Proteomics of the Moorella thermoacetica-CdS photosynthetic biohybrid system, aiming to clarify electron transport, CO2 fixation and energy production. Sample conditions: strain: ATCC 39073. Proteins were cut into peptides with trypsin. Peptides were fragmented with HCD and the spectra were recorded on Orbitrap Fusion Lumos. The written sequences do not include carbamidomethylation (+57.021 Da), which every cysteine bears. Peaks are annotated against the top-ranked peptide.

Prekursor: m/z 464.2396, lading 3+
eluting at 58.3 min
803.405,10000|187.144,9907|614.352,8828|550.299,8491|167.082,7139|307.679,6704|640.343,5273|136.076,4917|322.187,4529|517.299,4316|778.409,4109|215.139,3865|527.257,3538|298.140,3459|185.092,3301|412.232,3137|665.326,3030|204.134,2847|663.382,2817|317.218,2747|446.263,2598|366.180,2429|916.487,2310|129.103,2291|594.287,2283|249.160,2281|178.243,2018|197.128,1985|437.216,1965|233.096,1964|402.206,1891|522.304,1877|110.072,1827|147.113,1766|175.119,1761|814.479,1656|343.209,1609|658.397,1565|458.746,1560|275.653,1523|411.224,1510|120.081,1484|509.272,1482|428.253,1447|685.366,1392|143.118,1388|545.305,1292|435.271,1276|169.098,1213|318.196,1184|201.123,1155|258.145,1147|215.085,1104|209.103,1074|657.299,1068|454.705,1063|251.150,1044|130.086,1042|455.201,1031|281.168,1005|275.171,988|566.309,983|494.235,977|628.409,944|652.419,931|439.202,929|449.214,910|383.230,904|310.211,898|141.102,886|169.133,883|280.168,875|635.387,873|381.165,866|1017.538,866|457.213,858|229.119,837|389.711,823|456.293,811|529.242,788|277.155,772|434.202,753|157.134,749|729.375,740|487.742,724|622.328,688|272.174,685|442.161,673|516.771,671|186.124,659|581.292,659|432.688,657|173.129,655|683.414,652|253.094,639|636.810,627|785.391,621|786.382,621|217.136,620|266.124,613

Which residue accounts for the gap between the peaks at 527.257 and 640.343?
Spacing 113.086 -> leucine or isoleucine (L/I), residue mass 113.084.

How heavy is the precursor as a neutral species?
The calculation (m/z − 1.00728) × 3 returns 1389.697 Da.

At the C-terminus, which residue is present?
Lysine, i.e. K.

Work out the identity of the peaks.
147.113 -> y1, 275.171 -> y2, 412.232 -> y3, 527.257 -> y4, 640.343 -> y5, 803.405 -> y6, 402.206 -> y6++, 916.487 -> y7, 458.746 -> y7++, 1017.538 -> y8, 509.272 -> y8++, 129.103 -> y1-H2O, 130.086 -> y1-NH3, 258.145 -> y2-NH3, 622.328 -> y5-H2O, 785.391 -> y6-H2O, 786.382 -> y6-NH3, 457.213 -> b4-H2O, 233.096 -> a2, 366.180 -> LDH internal, 494.235 -> LDHQ internal, 529.242 -> YLDH internal, 110.072 -> imm(H), 136.076 -> imm(Y)

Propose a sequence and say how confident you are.
EMLTLYLDHQK (confidence 0.99)
Probable co-eluting peptide: IAHLDIDPAEIGK/3 at m/z 464.59, with 204.134 -> y2, 317.218 -> y3, 322.187 -> b3, 435.271 -> b4, 446.263 -> y4, 517.299 -> y5, 550.299 -> b5, 614.352 -> y6, 663.382 -> b6, 729.375 -> y7, 778.409 -> b7